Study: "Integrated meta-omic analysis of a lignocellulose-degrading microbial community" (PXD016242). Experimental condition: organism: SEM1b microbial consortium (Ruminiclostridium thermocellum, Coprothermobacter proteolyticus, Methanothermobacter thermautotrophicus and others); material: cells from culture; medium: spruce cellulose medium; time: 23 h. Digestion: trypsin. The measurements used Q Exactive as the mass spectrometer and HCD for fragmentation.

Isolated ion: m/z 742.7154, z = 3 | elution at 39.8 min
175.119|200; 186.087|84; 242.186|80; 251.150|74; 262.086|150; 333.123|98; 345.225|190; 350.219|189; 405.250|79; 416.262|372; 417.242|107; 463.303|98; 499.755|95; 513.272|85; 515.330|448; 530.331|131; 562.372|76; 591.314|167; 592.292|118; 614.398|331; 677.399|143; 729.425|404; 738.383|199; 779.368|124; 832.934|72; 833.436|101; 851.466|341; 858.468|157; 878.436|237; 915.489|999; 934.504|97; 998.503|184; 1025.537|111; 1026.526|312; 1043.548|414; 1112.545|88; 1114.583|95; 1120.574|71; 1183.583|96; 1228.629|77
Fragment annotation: 915.489 = y9 | 515.330 = y5 | 1043.548 = y10 | 729.425 = y7 | 416.262 = y4 | 851.466 = b7 | 614.398 = y6 | 175.119 = y1 | 738.383 = b6 | 345.225 = y3 | 998.503 = b8 | 591.314 = b5 | 858.468 = y8 | 262.086 = int. M[+15.9949]N | 592.292 = b10^2 | 1025.537 = y10-H2O | 333.123 = int. M[+15.9949]NA | 934.504 = b8-CH4SO | 1183.583 = b10 | 1114.583 = y11 | 499.755 = b8^2 | 1112.545 = b9 | 513.272 = y10-H2O^2 | 186.087 = int. NA | 242.186 = b2 | 405.250 = b3 | 1228.629 = y12
Top hit: KLYGEFLM[+15.9949]NAQGEDVVAGIR (0.99)
Mods: oxidation on M8
Calculated mass: 2225.1151 Da
Mass error: +4.2 ppm
Matched intensity: 77%
Backbone bonds with an ion: 16 of 19
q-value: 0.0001
Neutral mass: 2225.124 Da